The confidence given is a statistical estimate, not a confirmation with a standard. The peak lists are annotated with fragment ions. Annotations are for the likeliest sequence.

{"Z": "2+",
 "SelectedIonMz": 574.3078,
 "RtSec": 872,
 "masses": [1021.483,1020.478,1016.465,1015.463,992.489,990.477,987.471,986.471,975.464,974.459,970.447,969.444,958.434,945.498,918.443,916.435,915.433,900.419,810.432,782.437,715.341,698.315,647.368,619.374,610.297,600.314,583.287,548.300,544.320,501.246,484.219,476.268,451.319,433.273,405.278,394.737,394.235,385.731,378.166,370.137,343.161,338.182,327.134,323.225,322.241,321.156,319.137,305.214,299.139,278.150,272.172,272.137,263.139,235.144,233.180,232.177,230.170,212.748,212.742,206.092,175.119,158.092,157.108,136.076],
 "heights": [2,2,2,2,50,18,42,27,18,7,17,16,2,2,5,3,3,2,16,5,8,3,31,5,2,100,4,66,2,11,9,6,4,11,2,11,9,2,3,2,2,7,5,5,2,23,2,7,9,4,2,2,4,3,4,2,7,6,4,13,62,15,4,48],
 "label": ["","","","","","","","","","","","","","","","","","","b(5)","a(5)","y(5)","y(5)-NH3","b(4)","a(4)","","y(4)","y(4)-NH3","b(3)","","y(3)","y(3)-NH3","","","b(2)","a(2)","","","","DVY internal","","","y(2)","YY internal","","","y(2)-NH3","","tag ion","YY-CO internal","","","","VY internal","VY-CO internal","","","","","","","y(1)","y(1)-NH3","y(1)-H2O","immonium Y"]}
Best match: [+304.2071]-AGDVYYR
ID confidence: 0.98
Also possible: none found
PTMs: a TMTpro tag on the N-terminus; Formula: C46[13C]7H79N11[15N]2O15; Calculated monoisotopic mass: 1146.5994 Da; Bond coverage: 5 of 6; From protein: Sushi, nidogen and EGF-like domain-containing protein 1 (Sned1, Q5ZQU0); Organism: Rattus norvegicus; Measured neutral mass: 1146.601 Da; Residues whose order the peaks leave open: A1-G2

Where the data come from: Origin (species): Rattus norvegicus. Sample conditions: material: whole brain. The protease here was trypsin. Instrument: Orbitrap Fusion, HCD.